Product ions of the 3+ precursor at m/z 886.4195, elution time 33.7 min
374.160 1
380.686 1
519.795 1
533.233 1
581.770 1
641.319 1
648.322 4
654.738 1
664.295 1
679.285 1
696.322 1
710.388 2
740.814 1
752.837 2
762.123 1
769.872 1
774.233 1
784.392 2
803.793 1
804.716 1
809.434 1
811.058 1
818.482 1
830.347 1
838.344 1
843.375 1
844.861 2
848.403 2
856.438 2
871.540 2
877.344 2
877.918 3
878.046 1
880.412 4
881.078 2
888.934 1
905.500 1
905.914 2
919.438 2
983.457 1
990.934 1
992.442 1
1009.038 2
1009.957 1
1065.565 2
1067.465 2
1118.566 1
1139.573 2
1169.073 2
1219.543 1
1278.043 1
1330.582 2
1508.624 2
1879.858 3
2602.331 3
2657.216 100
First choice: LDQGNLHTSVSSAQGQDAAQ[Deamidated]SEEKR, probability 85% or something else, probability 15%
Mods: deamidation on Q20; Chemical formula: C106H173N35O45; Calculated mass: 2656.2325 Da; Precursor error: +1.6 ppm; Cleavages seen: 7 of 24; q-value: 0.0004; From protein: Cornulin (CRNN, Q9UBG3); Organism: Homo sapiens
Ions assigned: 648.322 (y5), 848.403 (y7), 919.438 (y8), 581.770 (y10++), 1219.543 (y11), 1879.858 (y18), 641.319 (b6), 1330.582 (y12-NH3), 380.686 (b7-H2O++), 880.412 (prec-H2O+++), 2657.216 (prec)

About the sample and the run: Taxon: Homo sapiens. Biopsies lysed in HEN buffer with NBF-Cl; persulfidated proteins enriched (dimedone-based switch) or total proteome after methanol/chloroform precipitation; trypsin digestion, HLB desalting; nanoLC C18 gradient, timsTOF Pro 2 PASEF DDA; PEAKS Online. Recorded for this sample: material: esophageal biopsy. The digest was prepared with trypsin. For these measurements the instrument was timsTOF Pro 2.